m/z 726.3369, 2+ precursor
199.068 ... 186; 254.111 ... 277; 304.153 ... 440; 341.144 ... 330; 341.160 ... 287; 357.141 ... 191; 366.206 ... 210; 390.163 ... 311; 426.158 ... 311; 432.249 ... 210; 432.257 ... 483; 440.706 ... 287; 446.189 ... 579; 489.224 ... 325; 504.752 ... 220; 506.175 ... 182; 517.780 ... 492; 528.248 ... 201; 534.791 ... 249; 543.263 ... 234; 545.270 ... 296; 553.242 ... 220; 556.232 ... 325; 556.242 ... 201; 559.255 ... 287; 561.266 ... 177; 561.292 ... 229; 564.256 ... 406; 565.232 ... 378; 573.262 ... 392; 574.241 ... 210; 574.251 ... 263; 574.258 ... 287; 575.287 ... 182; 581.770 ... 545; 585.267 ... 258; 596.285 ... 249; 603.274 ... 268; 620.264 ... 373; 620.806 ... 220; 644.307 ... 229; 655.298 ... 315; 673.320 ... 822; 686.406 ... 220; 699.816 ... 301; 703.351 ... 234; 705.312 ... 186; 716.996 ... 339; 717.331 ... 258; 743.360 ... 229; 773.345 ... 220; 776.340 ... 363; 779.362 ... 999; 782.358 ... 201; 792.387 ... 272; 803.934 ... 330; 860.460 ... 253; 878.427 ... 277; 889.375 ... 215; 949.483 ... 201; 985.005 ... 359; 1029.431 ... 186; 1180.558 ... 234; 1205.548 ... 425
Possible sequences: {"[Acetyl]-AASSSQVSEMKGVE": "almost certain"}
PTMs: acetylation on the N-terminus
Elemental formula: C58H98N16O25S
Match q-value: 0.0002
Protein: Proline-rich transmembrane protein 2 (Prrt2, E9PUL5)
Position in protein: 2-15
Order taken from the database: A1-S3, S8-E9, V13-E14
Matched peaks:
254.111,b3-H2O+
304.153,y3+
341.144,b4-H2O+
390.163,SSSQ internal
432.249,y4+
446.189,b5+
545.270,y5-H2O+
556.232,b6-H2O+
574.251,b6+
581.770,y11-H2O++
603.274,b12++
644.307,b13-NH3++
655.298,b7-H2O+
673.320,b7+
717.331,p-H2O++
779.362,y7+
878.427,y8+
889.375,b9+
1180.558,y11+
1205.548,b12+

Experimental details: Organism(s): Mus musculus. Conditions of this sample: material: cerebellum; extract: endogenous peptide extract. No protease was used to prepare these peptides. Spectrometer: timsTOF HT.